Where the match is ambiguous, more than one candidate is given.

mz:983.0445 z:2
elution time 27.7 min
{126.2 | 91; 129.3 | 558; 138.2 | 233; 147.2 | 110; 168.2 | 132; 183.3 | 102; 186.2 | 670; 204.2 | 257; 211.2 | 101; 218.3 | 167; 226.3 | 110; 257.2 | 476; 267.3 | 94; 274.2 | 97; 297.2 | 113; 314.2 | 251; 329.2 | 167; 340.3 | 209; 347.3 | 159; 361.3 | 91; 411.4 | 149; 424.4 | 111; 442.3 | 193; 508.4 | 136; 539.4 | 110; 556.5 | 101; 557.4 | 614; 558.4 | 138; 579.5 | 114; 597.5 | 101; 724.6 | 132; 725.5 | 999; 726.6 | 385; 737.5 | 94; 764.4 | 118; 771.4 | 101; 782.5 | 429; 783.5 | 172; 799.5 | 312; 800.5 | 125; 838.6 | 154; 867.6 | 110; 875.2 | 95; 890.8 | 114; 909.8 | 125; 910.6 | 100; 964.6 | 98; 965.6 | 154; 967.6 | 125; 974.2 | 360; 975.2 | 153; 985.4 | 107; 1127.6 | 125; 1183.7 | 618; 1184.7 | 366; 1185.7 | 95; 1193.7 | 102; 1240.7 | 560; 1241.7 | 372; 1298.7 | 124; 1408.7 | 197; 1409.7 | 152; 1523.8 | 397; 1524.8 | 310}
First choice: ANAGKPKDPTFIPAPIQ[Deamidated]AK
Confidence: very strong, 98%
Also possible: none close
PTMs: deamidation on Q17
Chemical formula: C90H145N23O26
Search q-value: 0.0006
Protein: Angiotensinogen (AGT, P01019)
Residues: 48-66
Observed mass: 1964.074 Da
Annotation: y7 = 725.5, b2 = 186.2, y11 = 1183.7, y5 = 557.4, b12 = 1240.7, y1-18 = 129.3, b3 = 257.2, b8 = 782.5, y14 = 1523.8, y7 M+1 = 726.6, b12 M+1 = 1241.7, y11 M+1 = 1184.7, parent-18^2 = 974.2, y14 M+1 = 1524.8, b4 = 314.2, b5 = 442.3, b8 M+1 = 783.5, y2 = 218.3, y3-18 = 329.2, y3 = 347.3, y8 = 838.6, y5 M+1 = 558.4, b2-18 = 168.2, b11 = 1127.6, y12 = 1298.7, b8-18 = 764.4, y17^2 = 890.8, b4-17 = 297.2, b5-18 = 424.4, b6 = 539.4, y1 = 147.2

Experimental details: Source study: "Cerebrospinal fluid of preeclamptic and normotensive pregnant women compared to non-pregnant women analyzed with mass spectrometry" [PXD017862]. Sample source (organism): Homo sapiens. Experimental condition: material: cerebrospinal fluid; clinical group: non-pregnant. Enzyme: trypsin. Instrument: Orbitrap Fusion Lumos, HCD. MS2 resolution: low (0.5 m/z tolerance).